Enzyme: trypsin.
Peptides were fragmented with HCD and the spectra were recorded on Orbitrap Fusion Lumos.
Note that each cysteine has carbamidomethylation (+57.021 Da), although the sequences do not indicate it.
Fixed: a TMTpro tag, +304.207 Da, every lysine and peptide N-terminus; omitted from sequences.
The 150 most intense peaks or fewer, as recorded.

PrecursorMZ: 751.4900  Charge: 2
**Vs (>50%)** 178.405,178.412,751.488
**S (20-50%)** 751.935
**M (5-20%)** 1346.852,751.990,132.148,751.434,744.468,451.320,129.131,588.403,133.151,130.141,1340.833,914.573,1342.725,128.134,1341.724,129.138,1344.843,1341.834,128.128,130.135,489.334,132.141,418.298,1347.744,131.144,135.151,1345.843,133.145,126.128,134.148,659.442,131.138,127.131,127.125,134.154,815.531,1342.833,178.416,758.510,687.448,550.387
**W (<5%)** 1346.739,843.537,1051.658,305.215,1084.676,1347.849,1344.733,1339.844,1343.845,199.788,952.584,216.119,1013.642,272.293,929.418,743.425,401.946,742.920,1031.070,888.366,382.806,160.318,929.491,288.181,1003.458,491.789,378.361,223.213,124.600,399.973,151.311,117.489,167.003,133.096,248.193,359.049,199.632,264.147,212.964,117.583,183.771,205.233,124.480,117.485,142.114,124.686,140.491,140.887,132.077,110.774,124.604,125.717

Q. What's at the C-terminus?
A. Lysine, K.

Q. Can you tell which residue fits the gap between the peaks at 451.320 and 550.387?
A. The observed gap, 99.067, agrees with the residue mass of valine (V), 99.068.

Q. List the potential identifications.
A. LAVAVGHVK
Probability: 0.99

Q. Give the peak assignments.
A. 451.320 [y1]; 550.387 [y2]; 687.448 [y3]; 744.468 [y4]; 843.537 [y5]; 914.573 [y6]; 1013.642 [y7]; 1084.676 [y8]; 418.298 [b1]; 489.334 [b2]; 588.403 [b3]; 659.442 [b4]; 758.510 [b5]; 815.531 [b6]; 952.584 [b7]; 1051.658 [b8]; 751.488 [precursor 2+]; 305.215 [intact tag]; 126.128 [reporter]; 127.125 [reporter]; 127.131 [reporter]; 128.128 [reporter]; 128.134 [reporter]; 129.131 [reporter]; 129.138 [reporter]; 130.135 [reporter]; 130.141 [reporter]; 131.138 [reporter]; 131.144 [reporter]; 132.141 [reporter]; 132.148 [reporter]; 133.145 [reporter]; 133.151 [reporter]; 134.148 [reporter]; 134.154 [reporter]; 135.151 [reporter]; 751.990 [precursor 2+ isotope]

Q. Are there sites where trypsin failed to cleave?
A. None present.

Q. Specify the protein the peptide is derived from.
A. Large ribosomal subunit protein uL1 (RPL10A, P62906), residues 165 to 173.

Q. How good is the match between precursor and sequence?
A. By calculation the m/z is 751.4891, which means an error of +1.1 ppm.

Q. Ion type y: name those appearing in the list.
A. y1, y2, y3, y4, y5, y6, y7 and y8.